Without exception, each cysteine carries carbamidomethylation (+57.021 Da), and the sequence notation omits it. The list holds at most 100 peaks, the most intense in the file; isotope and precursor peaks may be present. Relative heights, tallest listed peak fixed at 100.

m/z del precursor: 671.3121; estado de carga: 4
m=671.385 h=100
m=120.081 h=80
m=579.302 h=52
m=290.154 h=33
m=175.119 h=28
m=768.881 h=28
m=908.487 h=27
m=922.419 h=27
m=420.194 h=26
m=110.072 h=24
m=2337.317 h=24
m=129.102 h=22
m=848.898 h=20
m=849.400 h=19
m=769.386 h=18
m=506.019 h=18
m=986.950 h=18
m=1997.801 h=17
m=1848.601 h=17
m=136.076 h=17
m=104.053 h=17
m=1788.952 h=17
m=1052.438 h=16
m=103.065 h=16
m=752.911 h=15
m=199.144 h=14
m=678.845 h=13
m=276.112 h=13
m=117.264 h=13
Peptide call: DRVAHMEFCYQELCQLAAERR [very likely]
Modifications: only the fixed ones | Theoretical neutral mass: 2681.2261 Da | Share of listed intensity explained: 52% | Bond coverage: 6 of 20 | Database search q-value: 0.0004 | From protein: Spectrin beta chain, non-erythrocytic 1 (SPTBN1, Q01082) | Protein positions: 611-631 | Protein's organism: Homo sapiens | Order not shown by the fragments: D1-H5, Y10-R20
Peak identities:
immonium M 104.05
immonium H 110.07
immonium F 120.08
immonium Y 136.08
y1 175.12
b5(2+) 290.15
b7(2+) 420.19
b5 579.30
y11-NH3(2+) 678.85
y12(2+) 768.88
y12(2+) isotope 769.39
y13(2+) 848.90
y13(2+) isotope 849.40
y15(2+) 986.95

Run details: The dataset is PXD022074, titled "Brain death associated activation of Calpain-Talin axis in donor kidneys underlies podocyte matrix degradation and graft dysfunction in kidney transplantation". The sample was sourced from Homo sapiens. Sample conditions: run type: fraction series; material: kidney cortex biopsy, pooled; fraction: gel slice 04. Digestion: trypsin. Instrument = Q Exactive HF.